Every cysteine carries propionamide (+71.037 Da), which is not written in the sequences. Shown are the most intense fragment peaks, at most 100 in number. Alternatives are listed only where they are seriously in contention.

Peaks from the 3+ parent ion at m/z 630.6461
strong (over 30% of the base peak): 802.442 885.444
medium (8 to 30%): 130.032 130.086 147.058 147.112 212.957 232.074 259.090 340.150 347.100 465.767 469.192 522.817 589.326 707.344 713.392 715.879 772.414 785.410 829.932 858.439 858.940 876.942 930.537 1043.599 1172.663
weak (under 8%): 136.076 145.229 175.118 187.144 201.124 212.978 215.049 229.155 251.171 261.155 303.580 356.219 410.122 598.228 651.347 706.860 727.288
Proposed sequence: CGDLEEELKNVTNNLK (high, 99%)
Bonds covered: 10 of 15
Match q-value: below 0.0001
From protein: Tropomyosin alpha-4 chain (TPM4, A6QR15)
Position in protein: 190-205
Species: Bos taurus
Residues whose order the peaks leave open: E7-L8, N10-V11, T12-L15
Explained peaks: 802.442 y7 | 347.100 b3 | 589.326 y5 | 147.058 a1 | 858.940 y15^2 iso1 | 930.537 y8 | 772.414 y13^2 | 715.879 y12^2 | 829.932 y14^2 | 465.767 y8^2 | 147.112 y1 | 259.090 internal-EE | 858.439 y15^2 | 232.074 b2 | 1172.663 y10 | 130.086 y1-17 | 785.410 y7-17 | 651.347 y11^2 | 706.860 y12-18^2 | 201.124 internal-VT

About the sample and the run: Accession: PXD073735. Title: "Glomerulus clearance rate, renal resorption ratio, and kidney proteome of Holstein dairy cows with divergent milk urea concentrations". In terms of species, the sample is from Bos taurus. Sample details: strain: German Holstein; material: kidney cortex and medulla; medium: total mixed ration, 15% crude protein. The sample was digested using trypsin. Spectrometer: Q Exactive HF.